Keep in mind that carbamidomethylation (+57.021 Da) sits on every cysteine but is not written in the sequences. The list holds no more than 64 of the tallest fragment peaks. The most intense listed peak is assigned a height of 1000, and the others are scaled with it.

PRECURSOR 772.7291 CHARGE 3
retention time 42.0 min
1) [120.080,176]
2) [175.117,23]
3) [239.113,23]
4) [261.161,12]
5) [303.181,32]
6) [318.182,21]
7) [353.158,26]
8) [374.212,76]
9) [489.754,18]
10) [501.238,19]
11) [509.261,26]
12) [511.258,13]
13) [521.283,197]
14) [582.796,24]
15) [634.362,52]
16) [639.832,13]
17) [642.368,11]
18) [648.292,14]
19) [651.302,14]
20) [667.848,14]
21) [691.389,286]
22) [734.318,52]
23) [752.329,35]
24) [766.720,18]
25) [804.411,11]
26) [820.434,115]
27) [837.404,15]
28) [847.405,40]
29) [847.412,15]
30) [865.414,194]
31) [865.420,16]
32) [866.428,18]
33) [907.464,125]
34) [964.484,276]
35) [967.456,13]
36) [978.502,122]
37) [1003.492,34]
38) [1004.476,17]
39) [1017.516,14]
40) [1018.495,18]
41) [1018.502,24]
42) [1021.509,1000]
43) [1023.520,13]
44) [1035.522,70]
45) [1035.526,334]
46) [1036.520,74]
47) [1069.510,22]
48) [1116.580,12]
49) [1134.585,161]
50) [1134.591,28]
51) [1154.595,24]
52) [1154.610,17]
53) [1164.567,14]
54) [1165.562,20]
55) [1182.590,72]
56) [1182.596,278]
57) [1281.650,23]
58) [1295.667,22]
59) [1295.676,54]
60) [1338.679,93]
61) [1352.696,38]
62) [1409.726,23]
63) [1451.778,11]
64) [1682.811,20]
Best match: THNPNSTLLGFLGGSEGLFAQR (near certain)
Bonds covered: 17 of 21
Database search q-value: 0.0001
Neutral mass: 2315.165 Da
Stretches of unproven order: T1-H2, P4-T7
Labelled peaks:
1) [120.080,176] <imm. F>
2) [175.117,23] <y1>
3) [239.113,23] <b2>
4) [261.161,12] <internal FL>
5) [303.181,32] <y2>
6) [318.182,21] <internal LGF>
7) [353.158,26] <b3>
8) [374.212,76] <y3>
9) [489.754,18] <b9(2+)>
10) [501.238,19] <?>
11) [509.261,26] <b10-H2O(2+)>
12) [511.258,13] <y10(2+)>
13) [521.283,197] <y4>
14) [582.796,24] <b11-H2O(2+)>
15) [634.362,52] <y5>
16) [639.832,13] <b12-NH3(2+)>
17) [642.368,11] <?>
18) [648.292,14] <?>
19) [651.302,14] <?>
20) [667.848,14] <b13-H2O(2+)>
21) [691.389,286] <y6>
22) [734.318,52] <b7-H2O>
23) [752.329,35] <b7>
24) [766.720,18] <parent-H2O(3+)>
25) [804.411,11] <?>
26) [820.434,115] <y7>
27) [837.404,15] <?>
28) [847.405,40] <b8-H2O>
29) [847.412,15] <?>
30) [865.414,194] <b8>
31) [865.420,16] <?>
32) [866.428,18] <?>
33) [907.464,125] <y8>
34) [964.484,276] <y9>
35) [967.456,13] <?>
36) [978.502,122] <b9>
37) [1003.492,34] <y10-H2O>
38) [1004.476,17] <y10-NH3>
39) [1017.516,14] <b10-H2O>
40) [1018.495,18] <b10-NH3>
41) [1018.502,24] <?>
42) [1021.509,1000] <y10>
43) [1023.520,13] <?>
44) [1035.522,70] <b10>
45) [1035.526,334] <?>
46) [1036.520,74] <b10 M+1>
47) [1069.510,22] <?>
48) [1116.580,12] <y11-H2O>
49) [1134.585,161] <?>
50) [1134.591,28] <y11>
51) [1154.595,24] <a11>
52) [1154.610,17] <?>
53) [1164.567,14] <b11-H2O>
54) [1165.562,20] <b11-NH3>
55) [1182.590,72] <b11>
56) [1182.596,278] <?>
57) [1281.650,23] <y12>
58) [1295.667,22] <?>
59) [1295.676,54] <b12>
60) [1338.679,93] <y13>
61) [1352.696,38] <b13>
62) [1409.726,23] <b14>
63) [1451.778,11] <y14>
64) [1682.811,20] <b17>

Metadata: The sample analysed here came from Actinidia chinensis. Experimental condition: material: extracellular vesicles from pollen; treatment: germinated pollen; medium: germination medium (10% sucrose, boric acid, calcium nitrate). Protease for the digest: trypsin. Instrument | TripleTOF 6600.